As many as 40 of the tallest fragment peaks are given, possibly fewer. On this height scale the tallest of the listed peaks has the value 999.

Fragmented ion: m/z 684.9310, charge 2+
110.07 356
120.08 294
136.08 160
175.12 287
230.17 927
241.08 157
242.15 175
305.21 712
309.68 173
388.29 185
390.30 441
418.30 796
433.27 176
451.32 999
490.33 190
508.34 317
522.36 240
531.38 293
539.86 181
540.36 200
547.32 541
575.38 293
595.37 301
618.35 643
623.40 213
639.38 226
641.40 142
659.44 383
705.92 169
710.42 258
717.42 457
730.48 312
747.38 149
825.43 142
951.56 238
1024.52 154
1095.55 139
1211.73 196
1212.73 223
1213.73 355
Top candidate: [TMTpro]-ILQAMGK[TMTpro] (99%)
PTMs: a TMTpro tag on the N-terminus and a TMTpro tag on K7
Formula: C49[13C]14H111N11[15N]4O15S
Theoretical neutral mass: 1367.8456 Da
Error: +1.4 ppm
Backbone bonds with an ion: 6 of 6
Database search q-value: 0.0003
Protein match: LIM domain-containing protein ajuba (AJUBA, Q96IF1)
Protein positions: 414-420
Protein's organism: Homo sapiens
Measured neutral mass: 1367.847 Da
Order not fixed by the main ion series: none
Fragment assignments:
  451.32 y1+
  418.30 b1+
  305.21 cleaved tag
  390.30 a1+
  659.44 b3+
  508.34 y2+
  730.48 b4+
  531.38 b2+
  710.42 y4+
  951.56 y6+
  639.38 y3+

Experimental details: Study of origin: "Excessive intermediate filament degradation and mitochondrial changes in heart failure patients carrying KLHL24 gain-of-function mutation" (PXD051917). Source species: Homo sapiens. Digestion protease: trypsin. For these measurements the instrument was Orbitrap Exploris 480 and fragmentation was done by HCD.